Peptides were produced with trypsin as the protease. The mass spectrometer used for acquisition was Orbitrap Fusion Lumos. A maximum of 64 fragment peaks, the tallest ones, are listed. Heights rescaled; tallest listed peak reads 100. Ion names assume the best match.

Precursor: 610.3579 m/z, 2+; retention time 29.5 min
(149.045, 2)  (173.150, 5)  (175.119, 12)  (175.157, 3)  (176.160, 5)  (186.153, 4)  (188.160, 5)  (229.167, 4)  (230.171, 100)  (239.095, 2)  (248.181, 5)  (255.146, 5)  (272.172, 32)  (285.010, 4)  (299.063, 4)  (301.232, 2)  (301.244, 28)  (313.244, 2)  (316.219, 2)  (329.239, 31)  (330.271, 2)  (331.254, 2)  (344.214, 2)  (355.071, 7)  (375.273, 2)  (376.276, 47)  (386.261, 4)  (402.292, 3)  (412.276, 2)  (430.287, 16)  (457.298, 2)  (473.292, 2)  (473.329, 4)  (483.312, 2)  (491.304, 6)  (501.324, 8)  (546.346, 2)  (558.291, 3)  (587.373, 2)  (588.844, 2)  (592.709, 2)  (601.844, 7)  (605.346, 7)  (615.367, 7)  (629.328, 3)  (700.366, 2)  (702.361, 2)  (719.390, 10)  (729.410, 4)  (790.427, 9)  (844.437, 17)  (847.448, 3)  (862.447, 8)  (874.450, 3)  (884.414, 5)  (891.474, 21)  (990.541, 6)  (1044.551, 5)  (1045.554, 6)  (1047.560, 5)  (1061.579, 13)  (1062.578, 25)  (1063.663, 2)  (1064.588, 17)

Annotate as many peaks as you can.
- y1, 376.276
- y2, 491.304
- y3, 605.346
- y4, 719.390
- y5, 790.427
- y6, 891.474
- b1, 329.239
- b2, 430.287
- b3, 501.324
- b4, 615.367
- b5, 729.410
- b6, 844.437
- y2-H2O, 473.292
- y4-NH3, 702.361
- y6-NH3, 874.450
- b2-H2O, 412.276
- b3-H2O, 483.312
- a1, 301.244
- a2, 402.292
- a3, 473.329
- a4, 587.373
- parent-NH3 2+, 601.844
- whole tag, 230.171

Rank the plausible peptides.
1. (tmt)-VTANNDK(tmt) (0.99)

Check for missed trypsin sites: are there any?
Zero.

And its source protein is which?
Filamin-A (Flna, Q8BTM8), residues 332 to 338.

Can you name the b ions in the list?
b1, b2, b3, b4, b5 and b6.

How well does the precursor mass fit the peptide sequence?
Theoretical m/z 610.3560; mass error +3.2 ppm.